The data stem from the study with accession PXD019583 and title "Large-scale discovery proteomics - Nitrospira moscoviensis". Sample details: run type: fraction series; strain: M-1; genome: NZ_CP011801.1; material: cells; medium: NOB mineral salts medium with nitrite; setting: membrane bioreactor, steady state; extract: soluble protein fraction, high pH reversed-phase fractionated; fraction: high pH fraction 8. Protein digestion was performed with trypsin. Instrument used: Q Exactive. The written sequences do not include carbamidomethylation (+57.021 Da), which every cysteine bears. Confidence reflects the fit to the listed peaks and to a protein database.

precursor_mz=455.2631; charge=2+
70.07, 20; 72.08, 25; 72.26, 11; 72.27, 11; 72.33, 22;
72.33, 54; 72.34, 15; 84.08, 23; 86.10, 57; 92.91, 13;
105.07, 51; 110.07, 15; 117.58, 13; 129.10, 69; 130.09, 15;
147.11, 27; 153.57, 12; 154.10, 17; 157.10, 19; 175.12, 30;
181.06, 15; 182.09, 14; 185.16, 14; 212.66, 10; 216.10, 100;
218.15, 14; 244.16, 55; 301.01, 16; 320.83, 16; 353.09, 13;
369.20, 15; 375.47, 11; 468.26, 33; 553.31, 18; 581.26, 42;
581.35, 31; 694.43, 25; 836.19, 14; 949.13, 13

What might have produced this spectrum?
SQILVHGR
Estimated confidence: almost certain
Alternative assignments: -

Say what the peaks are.
imm. V (72.08), imm. L/I (86.10), imm. H (110.07), y1 (175.12), b2 (216.10), y3 (369.20), y4 (468.26), y5 (581.35), y6 (694.43)